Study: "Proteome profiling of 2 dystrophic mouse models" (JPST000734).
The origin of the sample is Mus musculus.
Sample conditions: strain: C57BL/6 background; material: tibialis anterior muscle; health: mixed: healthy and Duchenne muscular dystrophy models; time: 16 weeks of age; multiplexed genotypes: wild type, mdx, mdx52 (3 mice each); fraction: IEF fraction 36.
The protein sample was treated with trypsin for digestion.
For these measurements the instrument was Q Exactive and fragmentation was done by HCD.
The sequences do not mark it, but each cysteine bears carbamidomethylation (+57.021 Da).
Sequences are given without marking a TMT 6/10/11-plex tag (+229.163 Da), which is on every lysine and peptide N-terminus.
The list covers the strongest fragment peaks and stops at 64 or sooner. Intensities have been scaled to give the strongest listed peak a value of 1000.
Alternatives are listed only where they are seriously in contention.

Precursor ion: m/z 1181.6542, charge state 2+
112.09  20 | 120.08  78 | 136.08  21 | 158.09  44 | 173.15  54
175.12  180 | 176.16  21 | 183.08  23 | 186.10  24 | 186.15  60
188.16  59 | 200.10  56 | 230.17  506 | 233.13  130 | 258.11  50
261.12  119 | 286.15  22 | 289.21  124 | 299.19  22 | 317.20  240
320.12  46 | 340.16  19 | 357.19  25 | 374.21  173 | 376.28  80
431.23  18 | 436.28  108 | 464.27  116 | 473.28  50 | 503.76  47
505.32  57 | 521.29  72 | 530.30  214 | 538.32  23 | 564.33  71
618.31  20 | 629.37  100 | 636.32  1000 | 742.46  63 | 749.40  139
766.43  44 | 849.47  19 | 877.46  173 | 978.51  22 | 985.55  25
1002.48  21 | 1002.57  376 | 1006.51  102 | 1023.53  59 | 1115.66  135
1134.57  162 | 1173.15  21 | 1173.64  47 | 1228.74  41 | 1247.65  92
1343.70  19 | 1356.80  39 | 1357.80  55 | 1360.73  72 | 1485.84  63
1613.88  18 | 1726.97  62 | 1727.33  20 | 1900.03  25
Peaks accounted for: 175.12 -> y1; 473.28 -> y4; 530.30 -> y5; 629.37 -> y6; 742.46 -> y7; 1002.57 -> y9; 1115.66 -> y10; 1228.74 -> y11; 1356.80 -> y12; 1485.84 -> y13; 1613.88 -> y14; 1726.97 -> y15; 317.20 -> b1; 464.27 -> b2; 521.29 -> b3; 636.32 -> b4; 749.40 -> b5; 877.46 -> b6; 1006.51 -> b7; 1134.57 -> b8; 1247.65 -> b9; 1360.73 -> b10; 158.09 -> y1-NH3; 286.15 -> y2-NH3; 357.19 -> y3-NH3; 985.55 -> y9-NH3; 618.31 -> b4-H2O; 1343.70 -> b10-NH3; 289.21 -> a1; 436.28 -> a2; 849.47 -> a6; 978.51 -> a7; 1173.15 -> precursor-NH3^2; 200.10 -> internal-AQ; 233.13 -> internal-PY-CO; 258.11 -> internal-QE; 261.12 -> internal-PY; 320.12 -> internal-FGD; 374.21 -> internal-LPY; 112.09 -> imm R-NH3; 120.08 -> imm F; 136.08 -> imm Y; 230.17 -> whole tag; 1173.64 -> precursor-NH3^2+i; 1357.80 -> y12+i
Proposed peptides:
- SFGDLQEQILPYLVGVAQR [99%]
Modifications: only the fixed ones
Error: +1.8 ppm
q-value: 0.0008
Protein: Collagen alpha-3(VI) chain (Col6a3, E9PWQ3)
Position in protein: 406-424
Neutral mass: 2361.294 Da